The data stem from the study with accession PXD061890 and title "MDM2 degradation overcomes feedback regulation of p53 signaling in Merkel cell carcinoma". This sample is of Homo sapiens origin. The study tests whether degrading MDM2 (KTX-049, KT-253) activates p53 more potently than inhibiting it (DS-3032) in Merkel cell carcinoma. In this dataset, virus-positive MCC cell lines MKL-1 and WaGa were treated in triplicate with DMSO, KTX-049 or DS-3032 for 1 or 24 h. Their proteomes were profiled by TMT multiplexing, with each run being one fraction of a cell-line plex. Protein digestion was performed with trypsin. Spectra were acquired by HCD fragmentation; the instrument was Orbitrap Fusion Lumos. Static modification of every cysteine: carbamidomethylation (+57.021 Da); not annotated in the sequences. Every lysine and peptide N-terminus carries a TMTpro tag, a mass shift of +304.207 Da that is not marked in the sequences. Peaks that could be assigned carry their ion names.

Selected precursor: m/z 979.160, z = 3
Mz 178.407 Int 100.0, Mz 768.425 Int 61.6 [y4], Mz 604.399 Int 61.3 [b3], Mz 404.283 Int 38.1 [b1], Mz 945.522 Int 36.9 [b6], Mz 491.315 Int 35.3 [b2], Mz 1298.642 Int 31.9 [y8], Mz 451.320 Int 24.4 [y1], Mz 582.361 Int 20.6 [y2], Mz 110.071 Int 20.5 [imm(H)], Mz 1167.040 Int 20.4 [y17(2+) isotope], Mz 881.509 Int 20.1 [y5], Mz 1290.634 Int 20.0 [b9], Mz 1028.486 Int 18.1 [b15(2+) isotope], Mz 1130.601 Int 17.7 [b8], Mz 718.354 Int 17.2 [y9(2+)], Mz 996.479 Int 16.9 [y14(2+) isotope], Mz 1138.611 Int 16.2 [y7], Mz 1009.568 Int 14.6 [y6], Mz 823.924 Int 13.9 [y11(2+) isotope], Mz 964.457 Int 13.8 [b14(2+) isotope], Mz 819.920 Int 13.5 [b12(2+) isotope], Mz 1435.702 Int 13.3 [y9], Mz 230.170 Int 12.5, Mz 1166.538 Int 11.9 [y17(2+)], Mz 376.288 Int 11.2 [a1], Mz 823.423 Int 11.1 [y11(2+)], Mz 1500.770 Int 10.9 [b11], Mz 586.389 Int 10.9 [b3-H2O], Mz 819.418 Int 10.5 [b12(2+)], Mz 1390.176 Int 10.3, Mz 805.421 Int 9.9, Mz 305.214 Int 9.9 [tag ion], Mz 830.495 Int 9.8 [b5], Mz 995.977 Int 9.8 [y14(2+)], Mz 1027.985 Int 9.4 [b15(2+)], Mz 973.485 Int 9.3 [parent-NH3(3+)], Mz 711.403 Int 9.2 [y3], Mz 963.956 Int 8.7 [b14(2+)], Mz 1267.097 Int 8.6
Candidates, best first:
* VSLPEDGQCPLHCEQIGEMK - 0.99
Modifications: only the fixed ones; Calculated monoisotopic mass: 2934.4535 Da; Bonds covered: 16 of 19; Protein match: CDK5 regulatory subunit-associated protein 2 (CDK5RAP2, Q96SN8); Taxon: Homo sapiens